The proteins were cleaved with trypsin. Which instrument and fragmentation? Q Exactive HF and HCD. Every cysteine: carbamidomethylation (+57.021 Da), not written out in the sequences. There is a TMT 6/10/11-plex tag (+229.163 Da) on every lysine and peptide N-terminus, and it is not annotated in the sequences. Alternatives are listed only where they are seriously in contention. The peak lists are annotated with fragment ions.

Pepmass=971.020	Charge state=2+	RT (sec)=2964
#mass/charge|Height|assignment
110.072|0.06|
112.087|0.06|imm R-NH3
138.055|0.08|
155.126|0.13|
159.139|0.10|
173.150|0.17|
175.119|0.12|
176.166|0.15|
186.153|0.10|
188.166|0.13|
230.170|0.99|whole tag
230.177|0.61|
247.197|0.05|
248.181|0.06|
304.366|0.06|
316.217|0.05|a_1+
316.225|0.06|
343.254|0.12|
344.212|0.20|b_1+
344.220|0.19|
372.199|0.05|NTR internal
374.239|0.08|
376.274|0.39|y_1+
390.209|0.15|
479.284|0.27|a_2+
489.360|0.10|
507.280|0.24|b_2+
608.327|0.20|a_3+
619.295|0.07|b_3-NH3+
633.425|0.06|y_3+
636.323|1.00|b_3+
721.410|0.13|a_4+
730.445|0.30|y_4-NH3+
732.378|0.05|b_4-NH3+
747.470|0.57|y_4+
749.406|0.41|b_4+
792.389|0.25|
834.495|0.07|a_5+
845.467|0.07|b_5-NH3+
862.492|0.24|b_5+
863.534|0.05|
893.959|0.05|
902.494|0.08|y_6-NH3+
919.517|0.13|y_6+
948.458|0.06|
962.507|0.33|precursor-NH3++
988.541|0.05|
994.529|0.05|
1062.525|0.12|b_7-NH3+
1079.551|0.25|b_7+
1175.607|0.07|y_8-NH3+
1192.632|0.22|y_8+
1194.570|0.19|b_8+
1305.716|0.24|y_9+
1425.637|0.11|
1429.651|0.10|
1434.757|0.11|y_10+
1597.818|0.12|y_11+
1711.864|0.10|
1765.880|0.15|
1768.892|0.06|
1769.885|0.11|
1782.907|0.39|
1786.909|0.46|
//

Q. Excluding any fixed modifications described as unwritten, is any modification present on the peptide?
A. No, none.

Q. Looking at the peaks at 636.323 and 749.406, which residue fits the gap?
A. The gap amounts to 113.083; the matching residue is leucine or isoleucine (L/I) at residue mass 113.084.

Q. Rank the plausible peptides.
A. NYELLCGDNTRK
Chance of being right: 0.99
Next best: none

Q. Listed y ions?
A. y1, y3, y4, y6, y8, y9, y10 and y11.

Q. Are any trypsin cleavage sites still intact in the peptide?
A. Missed sites: 1, after R11.